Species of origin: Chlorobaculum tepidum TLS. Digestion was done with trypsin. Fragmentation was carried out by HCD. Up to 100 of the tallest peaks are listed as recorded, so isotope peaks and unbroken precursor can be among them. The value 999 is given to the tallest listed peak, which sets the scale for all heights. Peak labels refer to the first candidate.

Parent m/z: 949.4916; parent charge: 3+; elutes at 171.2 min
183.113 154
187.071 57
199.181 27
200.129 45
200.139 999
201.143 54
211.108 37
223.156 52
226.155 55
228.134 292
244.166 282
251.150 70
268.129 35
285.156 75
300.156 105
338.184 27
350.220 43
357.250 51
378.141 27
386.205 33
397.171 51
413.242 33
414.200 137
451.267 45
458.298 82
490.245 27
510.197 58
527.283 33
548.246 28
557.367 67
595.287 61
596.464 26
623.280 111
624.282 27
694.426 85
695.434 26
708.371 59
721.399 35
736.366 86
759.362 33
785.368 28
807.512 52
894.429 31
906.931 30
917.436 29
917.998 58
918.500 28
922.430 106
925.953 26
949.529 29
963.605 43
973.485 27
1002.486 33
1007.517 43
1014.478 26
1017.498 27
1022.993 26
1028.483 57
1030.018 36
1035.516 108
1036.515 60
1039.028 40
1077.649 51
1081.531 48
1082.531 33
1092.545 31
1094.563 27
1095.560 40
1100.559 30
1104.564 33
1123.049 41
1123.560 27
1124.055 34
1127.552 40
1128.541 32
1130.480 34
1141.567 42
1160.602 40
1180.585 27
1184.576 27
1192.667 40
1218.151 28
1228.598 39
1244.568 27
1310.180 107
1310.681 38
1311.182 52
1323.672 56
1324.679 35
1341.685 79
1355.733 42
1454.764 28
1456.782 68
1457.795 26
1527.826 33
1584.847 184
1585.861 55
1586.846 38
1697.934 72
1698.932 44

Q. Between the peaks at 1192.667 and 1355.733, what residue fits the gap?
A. Gap of 163.066 observed, consistent with residue mass 163.063 for tyrosine (Y).

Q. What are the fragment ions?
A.
ion	m/z
internal-GE	187.071
a2	200.139
a2 M+1	201.143
b2-NH3	211.108
internal-HI-CO	223.156
y2-H2O	226.155
b2	228.134
y2	244.166
internal-HI	251.150
b3-NH3	268.129
b3	285.156
internal-IGE	300.156
internal-HVT	338.184
internal-VLH	350.220
y3	357.250
a4	386.205
b4-NH3	397.171
internal-IGEI	413.242
b4	414.200
internal-LHVT	451.267
y4	458.298
internal-DQEH	510.197
b5	527.283
y5	557.367
y6	694.426
y6 M+1	695.434
y7	807.512
y17(2+)	917.998
y17(2+) M+1	918.500
y9	963.605
y10	1077.649
y20-NH3(2+)	1095.560
y21(2+)	1160.602
y11	1192.667
y24(2+)	1310.180
y24(2+) M+1	1310.681
y24(2+) M+2	1311.182
b25-H2O(2+)	1341.685
y12	1355.733
y13	1456.782
y13 M+1	1457.795
y14	1527.826
y15	1584.847
y15 M+1	1585.861
y16	1697.934
y16 M+1	1698.932

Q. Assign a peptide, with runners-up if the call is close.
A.
* NIGEIIDQEHIGATYDNGVLHVTLPK [almost certain]

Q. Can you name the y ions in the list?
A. y2, y3, y4, y5, y6, y7, y9, y10, y11, y12, y13, y14, y15, y16, y17, y21 and y24.